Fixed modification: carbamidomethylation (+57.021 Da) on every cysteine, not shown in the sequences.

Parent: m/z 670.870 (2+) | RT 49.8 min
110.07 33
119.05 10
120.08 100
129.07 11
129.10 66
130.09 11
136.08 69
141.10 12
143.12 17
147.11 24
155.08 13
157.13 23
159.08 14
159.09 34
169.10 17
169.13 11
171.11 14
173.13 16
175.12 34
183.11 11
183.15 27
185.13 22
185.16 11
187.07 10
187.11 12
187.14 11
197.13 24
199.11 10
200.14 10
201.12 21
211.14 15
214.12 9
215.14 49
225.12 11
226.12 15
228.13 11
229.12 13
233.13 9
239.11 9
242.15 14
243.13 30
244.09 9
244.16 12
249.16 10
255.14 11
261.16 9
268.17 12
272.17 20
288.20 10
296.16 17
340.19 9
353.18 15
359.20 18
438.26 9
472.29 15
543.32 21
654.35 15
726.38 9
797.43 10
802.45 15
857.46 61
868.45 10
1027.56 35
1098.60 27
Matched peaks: 175.12 y1; 272.17 y2; 359.20 y3; 472.29 y4; 543.32 y5; 857.46 y7; 1027.56 y9; 1098.60 y10; 243.13 b2; 255.14 y2-NH3; 654.35 y6-NH3; 225.12 b2-H2O; 296.16 b3-H2O; 353.18 b4-H2O; 215.14 a2; 242.15 LAG internal; 159.09 Imm-W
Best candidate: ELAGLWQALSPR (99%)
Calculated mass: 1339.7248 Da
Share of listed intensity explained: 34%
Bonds covered: 8 of 11
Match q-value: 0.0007

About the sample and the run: The sample: organism: human gut metagenome; material: feces (ex vivo cultured gut microbiota). The digest was prepared with trypsin. Fragmentation was carried out by HCD, with Orbitrap Exploris 480 as the instrument.